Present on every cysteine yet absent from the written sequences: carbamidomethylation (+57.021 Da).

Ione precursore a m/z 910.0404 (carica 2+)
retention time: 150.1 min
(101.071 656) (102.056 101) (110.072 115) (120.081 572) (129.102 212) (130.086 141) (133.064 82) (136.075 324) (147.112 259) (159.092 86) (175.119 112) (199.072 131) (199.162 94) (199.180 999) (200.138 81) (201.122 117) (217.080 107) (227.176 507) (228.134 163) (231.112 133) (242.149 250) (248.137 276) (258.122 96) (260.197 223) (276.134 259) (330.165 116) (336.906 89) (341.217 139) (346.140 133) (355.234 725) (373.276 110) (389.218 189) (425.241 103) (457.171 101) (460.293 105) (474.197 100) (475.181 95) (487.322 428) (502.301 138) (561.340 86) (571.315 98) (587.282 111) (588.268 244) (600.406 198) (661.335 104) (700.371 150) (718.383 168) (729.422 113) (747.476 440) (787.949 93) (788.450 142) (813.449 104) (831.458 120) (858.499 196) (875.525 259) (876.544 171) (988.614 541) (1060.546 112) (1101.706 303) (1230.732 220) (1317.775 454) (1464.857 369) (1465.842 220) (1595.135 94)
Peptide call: LIQFSEILQFLNILK, 99%
Modifications: none | Chemical formula: C88H143N19O22 | Intensity explained: 77% | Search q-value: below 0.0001 | Protein: Calcium-activated potassium channel subunit alpha-1 (Kcnma1, Q08460) | Protein positions: 279-293 | Taxon: Mus musculus | Neutral mass: 1818.066 Da | Residues whose order the peaks leave open: none
Fragment ions:
  147.112 y1+
  260.197 y2+
  373.276 y3+
  487.322 y4+
  600.406 y5+
  747.476 y6+
  875.525 y7+
  988.614 y8+
  1101.706 y9+
  1230.732 y10+
  1317.775 y11+
  1464.857 y12+
  227.176 b2+
  355.234 b3+
  502.301 b4+
  718.383 b6+
  831.458 b7+
  129.102 y1-H2O+
  130.086 y1-NH3+
  858.499 y7-NH3+
  787.949 y13-H2O++
  788.450 y13-NH3++
  571.315 b5-H2O+
  700.371 b6-H2O+
  813.449 b7-H2O+
  199.180 a2+
  199.072 internal SE-H2O
  200.138 internal LN-CO
  217.080 internal SE
  228.134 internal LN
  242.149 internal IQ
  248.137 internal QF-CO
  276.134 internal QF
  330.165 internal SEI
  341.217 internal LNI
  389.218 internal IQF
  101.071 imm. Q
  102.056 imm. E
  120.081 imm. F

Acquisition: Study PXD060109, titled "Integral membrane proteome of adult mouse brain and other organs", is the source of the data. The sample under study is from Mus musculus. Conditions of this sample: genotype: wild type; material: bladder; extract: integral membrane fraction (carbonate-extracted); time: adult. Digested with trypsin.